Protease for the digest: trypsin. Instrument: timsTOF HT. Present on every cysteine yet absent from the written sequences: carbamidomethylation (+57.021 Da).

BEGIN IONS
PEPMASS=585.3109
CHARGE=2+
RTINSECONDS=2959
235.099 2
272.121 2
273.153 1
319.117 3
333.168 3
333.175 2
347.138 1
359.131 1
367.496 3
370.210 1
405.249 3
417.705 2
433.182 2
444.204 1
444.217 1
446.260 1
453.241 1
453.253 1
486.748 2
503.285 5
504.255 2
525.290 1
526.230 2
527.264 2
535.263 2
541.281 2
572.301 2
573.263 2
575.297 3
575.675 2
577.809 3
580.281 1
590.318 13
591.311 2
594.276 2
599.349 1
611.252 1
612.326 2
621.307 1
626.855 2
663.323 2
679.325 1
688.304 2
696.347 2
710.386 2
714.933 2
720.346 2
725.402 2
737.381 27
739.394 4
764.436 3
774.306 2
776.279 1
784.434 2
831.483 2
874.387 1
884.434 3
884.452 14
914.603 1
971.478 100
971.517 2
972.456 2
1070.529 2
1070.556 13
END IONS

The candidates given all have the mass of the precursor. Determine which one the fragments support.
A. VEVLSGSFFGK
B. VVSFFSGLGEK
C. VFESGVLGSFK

Candidate B: VVSFFSGLGEK.

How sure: secure
Explained peaks:
| m/z | ion |
|---|---|
| 971.478 | y(9) |
| 737.381 | y(7) |
| 884.452 | y(8) |
| 590.318 | y(6) |
| 1070.556 | y(10) |
| 503.285 | y(5) |
| 720.346 | y(7)-NH3 |
| 333.175 | y(3) |
| 527.264 | y(10)-NH3++ |
| 572.301 | y(6)-H2O |
| 446.260 | y(4) |